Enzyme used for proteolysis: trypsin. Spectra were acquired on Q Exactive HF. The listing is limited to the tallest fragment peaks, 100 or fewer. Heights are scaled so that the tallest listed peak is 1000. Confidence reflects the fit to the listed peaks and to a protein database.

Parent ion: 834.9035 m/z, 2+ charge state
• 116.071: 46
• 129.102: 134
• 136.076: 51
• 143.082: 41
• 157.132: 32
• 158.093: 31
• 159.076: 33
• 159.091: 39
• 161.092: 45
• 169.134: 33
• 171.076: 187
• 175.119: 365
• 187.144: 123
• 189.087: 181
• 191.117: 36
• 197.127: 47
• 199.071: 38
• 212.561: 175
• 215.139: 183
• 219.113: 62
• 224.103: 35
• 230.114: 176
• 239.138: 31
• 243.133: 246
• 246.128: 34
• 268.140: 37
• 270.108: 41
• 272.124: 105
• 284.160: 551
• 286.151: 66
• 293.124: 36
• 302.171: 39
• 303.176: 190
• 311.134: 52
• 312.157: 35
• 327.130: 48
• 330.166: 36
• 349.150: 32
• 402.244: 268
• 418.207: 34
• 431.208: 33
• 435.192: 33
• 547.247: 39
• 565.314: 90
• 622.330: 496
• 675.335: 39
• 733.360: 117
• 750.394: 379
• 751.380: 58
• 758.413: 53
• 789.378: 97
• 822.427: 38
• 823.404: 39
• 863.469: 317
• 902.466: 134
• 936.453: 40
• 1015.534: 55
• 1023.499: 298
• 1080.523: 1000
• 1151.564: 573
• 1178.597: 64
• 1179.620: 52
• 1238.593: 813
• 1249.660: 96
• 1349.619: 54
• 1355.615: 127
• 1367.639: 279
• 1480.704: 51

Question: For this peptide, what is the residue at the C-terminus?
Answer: Arginine (R)

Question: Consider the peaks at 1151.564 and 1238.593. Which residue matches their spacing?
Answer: Measured gap 87.029 versus residue mass 87.032: a match to serine (S).

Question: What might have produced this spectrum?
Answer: STLESAGC(cam)LQGYVQR [0.99]

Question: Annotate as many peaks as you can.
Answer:
1080.523 y9
1238.593 y11
1151.564 y10
284.160 b3-H2O
622.330 y5
750.394 y6
175.119 y1
863.469 y7
1023.499 y8
1367.639 y12
402.244 y3
243.133 internal-LE
303.176 y2
171.076 b2-H2O
215.139 internal-TL
189.087 b2
187.144 internal-TL-CO
733.360 y6-NH3
565.314 y4
286.151 y2-NH3
1349.619 b13-NH3
136.076 immonium Y
1480.704 y13
197.127 internal-TL-H2O
161.092 a2
302.171 b3
330.166 internal-LES
312.157 internal-LES-H2O
159.076 internal-SA
431.208 b4
349.150 internal-QGY
158.093 y1-NH3

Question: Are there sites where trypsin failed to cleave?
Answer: It has none.